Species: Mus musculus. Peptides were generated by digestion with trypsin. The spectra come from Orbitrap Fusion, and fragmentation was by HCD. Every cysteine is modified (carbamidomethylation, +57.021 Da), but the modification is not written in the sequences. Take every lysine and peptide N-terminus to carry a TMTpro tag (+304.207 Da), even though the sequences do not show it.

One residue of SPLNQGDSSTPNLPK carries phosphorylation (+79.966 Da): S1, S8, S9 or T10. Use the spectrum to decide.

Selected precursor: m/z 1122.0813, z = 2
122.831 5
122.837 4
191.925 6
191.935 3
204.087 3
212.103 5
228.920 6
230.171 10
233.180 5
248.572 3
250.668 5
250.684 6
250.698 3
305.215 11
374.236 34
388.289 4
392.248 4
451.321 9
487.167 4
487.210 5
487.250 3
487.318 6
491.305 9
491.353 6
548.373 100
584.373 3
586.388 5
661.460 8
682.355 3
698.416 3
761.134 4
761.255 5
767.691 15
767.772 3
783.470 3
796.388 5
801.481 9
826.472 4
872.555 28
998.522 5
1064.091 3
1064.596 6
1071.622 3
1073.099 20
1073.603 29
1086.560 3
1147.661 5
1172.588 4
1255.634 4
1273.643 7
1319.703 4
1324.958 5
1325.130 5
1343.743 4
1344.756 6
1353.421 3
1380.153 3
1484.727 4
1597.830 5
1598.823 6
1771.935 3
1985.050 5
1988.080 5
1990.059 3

S1 is the site: S[Phospho]PLNQGDSSTPNLPK. The assignment to S1 agrees with b4 at 796.388, y8 at 1147.661 and y10 at 1319.703, while the assignment to S8 does not. The observation of b4 at 796.388, y8 at 1147.661 and y10 at 1319.703 is consistent with S1 and inconsistent with S9. A fit to b4 at 796.388, y8 at 1147.661 and y10 at 1319.703 is obtained with S1 and not with T10.

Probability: 0.99
Assignments: 212.103 = PN internal, 305.215 = whole tag, 451.321 = y1, 548.373 = y2, 584.373 = b3-H3PO4, 661.460 = y3, 682.355 = b3, 698.416 = b4-H3PO4, 796.388 = b4, 826.472 = b5-H3PO4, 872.555 = y5, 998.522 = b7-H3PO4, 1073.099 = precursor-H3PO4++, 1073.603 = precursor-H3PO4++ M+1, 1147.661 = y8, 1172.588 = b9-H3PO4, 1273.643 = b10-H3PO4, 1319.703 = y10, 1484.727 = b12-H3PO4, 1597.830 = b13-H3PO4, 1598.823 = b13-H3PO4 M+1, 1771.935 = y14